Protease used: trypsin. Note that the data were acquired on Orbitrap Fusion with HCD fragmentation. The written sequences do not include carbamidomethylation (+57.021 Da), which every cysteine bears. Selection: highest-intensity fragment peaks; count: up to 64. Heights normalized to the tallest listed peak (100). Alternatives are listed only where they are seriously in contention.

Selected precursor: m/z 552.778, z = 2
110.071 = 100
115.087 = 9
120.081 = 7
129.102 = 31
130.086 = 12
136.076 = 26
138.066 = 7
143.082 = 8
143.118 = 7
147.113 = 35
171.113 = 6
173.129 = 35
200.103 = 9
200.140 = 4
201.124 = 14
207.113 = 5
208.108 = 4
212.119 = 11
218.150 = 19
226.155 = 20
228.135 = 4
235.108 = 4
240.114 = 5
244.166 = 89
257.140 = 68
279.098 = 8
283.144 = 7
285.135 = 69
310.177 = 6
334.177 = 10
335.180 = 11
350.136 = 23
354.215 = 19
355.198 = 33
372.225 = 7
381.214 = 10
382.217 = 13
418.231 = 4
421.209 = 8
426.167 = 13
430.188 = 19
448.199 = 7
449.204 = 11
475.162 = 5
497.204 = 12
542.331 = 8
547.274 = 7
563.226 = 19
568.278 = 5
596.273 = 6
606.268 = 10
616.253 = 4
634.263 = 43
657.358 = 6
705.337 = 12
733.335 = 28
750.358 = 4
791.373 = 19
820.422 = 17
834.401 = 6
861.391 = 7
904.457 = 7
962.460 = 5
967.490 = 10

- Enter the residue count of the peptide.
  Number of residues: 9.

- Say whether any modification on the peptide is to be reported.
  Nope.

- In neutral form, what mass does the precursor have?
  Taking the proton mass 1.00728 off the m/z and then multiplying by 2 gives 1103.541 Da.

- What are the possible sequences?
  HFYDAVQPK (0.99)

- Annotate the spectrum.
  147.113 y1, 244.166 y2, 372.225 y3, 542.331 y5, 657.358 y6, 820.422 y7, 967.490 y8, 285.135 b2, 448.199 b3, 563.226 b4, 634.263 b5, 733.335 b6, 861.391 b7, 129.102 y1-H2O, 130.086 y1-NH3, 226.155 y2-H2O, 354.215 y3-H2O, 355.198 y3-NH3, 430.188 b3-H2O, 616.253 b5-H2O, 257.140 a2, 606.268 a5, 705.337 a6, 143.118 int AV-CO, 171.113 int AV, 200.140 int VQ-CO, 228.135 int VQ, 279.098 int YD, 350.136 int YDA, 426.167 int FYD, 449.204 int YDAV, 497.204 int FYDA, 110.071 imm H, 120.081 imm F, 136.076 imm Y
Probably co-isolated: AAGATWEEAAK [z=2] - 143.082 b2, 200.103 b3, 218.150 y2, 418.231 y4, 547.274 y5, 834.401 y7, 962.460 y9